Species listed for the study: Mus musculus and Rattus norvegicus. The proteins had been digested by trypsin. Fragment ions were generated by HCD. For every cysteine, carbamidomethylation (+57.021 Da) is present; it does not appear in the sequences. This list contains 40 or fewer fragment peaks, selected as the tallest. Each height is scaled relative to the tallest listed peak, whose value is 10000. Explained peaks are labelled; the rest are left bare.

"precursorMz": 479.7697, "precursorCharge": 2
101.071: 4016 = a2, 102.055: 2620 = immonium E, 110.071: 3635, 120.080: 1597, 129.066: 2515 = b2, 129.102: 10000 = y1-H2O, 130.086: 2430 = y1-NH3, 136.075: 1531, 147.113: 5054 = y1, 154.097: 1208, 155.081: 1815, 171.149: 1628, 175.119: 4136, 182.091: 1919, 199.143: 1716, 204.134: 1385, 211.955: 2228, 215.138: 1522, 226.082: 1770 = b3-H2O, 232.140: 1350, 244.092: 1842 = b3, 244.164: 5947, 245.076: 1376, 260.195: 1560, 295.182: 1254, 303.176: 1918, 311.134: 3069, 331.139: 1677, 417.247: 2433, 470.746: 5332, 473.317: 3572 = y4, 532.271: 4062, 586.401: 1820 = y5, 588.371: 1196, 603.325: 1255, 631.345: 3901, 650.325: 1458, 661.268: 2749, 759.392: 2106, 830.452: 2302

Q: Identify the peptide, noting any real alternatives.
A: GADELGLRK 0.99

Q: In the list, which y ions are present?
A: y1, y4 and y5.